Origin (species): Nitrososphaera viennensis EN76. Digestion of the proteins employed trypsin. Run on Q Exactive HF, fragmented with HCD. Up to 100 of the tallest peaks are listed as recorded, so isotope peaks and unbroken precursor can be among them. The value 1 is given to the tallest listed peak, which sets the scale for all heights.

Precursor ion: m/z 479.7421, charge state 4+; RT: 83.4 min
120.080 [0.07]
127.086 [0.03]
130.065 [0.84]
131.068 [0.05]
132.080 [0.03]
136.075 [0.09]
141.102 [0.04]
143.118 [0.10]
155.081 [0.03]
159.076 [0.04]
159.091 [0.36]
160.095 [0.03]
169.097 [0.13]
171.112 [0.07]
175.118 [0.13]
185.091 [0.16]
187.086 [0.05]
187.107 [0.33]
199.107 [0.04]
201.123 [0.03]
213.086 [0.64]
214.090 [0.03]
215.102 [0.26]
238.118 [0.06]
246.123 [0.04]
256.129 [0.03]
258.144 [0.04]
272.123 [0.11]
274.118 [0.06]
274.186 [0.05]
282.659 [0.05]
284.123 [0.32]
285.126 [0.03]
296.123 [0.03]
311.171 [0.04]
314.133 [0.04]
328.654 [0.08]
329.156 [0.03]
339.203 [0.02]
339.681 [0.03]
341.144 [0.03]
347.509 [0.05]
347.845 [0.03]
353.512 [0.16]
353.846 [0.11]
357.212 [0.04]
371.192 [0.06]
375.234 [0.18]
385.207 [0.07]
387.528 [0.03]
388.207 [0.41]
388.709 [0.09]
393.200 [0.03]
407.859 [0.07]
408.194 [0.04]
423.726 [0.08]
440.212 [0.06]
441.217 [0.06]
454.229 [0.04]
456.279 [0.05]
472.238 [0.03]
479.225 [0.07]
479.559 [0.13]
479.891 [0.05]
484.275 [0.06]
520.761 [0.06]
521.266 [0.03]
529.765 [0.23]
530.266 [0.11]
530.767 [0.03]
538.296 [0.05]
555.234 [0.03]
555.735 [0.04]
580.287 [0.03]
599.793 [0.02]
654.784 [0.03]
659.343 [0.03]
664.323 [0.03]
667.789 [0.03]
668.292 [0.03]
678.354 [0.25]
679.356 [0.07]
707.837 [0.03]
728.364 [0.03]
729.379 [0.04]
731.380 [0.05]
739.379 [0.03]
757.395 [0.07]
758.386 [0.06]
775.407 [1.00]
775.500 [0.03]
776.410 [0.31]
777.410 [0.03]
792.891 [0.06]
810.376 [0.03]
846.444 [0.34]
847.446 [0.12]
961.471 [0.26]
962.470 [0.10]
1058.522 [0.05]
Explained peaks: 175.118 -> y1, 274.186 -> y2, 375.234 -> y3, 538.296 -> y4, 311.171 -> y5²⁺, 678.354 -> y6, 339.681 -> y6²⁺, 775.407 -> y7, 388.207 -> y7²⁺, 846.444 -> y8, 423.726 -> y8²⁺, 961.471 -> y9, 1058.522 -> y10, 529.765 -> y10²⁺, 580.287 -> y11²⁺, 215.102 -> b2, 371.192 -> b4, 484.275 -> b5, 758.386 -> y7-NH3, 472.238 -> y9-H2O²⁺, 520.761 -> y10-H2O²⁺, 664.323 -> y12-H2O²⁺, 707.837 -> y13-H2O²⁺, 792.891 -> y15-H2O²⁺, 739.379 -> b7-H2O, 187.107 -> a2, 456.279 -> a5, 127.086 -> internal PG-CO, 141.102 -> internal AP-CO, 143.118 -> internal GL-CO, 155.081 -> internal PG, 169.097 -> internal AP, 171.112 -> internal GL, 185.091 -> internal PD-CO, 199.107 -> internal TP, 201.123 -> internal LS, 213.086 -> internal PD, 238.118 -> internal PGT[Dehydrated], 246.123 -> internal SW-CO, 258.144 -> internal GLS, 272.123 -> internal DVG, 274.118 -> internal SW, 284.123 -> internal PDA, 296.123 -> internal TPD-H2O, 314.133 -> internal TPD, 341.144 -> internal DAPG, 357.212 -> internal VGLS, 385.207 -> internal DVGL, 136.075 -> immonium Y, 159.091 -> immonium W, 160.095 -> immonium W+i, 214.090 -> internal PD+i, 285.126 -> internal PDA+i, 388.709 -> y7²⁺+i, 521.266 -> y10-H2O²⁺+i, 530.266 -> y10²⁺+i, 530.767 -> y10²⁺+2i, 679.356 -> y6+i, 776.410 -> y7+i, 777.410 -> y7+2i, 847.446 -> y8+i, 962.470 -> y9+i
Top candidate: VDVGLSWTPDAPGT[Dehydrated]YTVR, 90%
Calculated mass: 1914.9476 Da
Mass error: -4.3 ppm
Share of listed intensity explained: 74%
Backbone bonds with an ion: 14 of 17
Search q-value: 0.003
Organism: Nitrososphaera viennensis
Observed mass: 1914.939 Da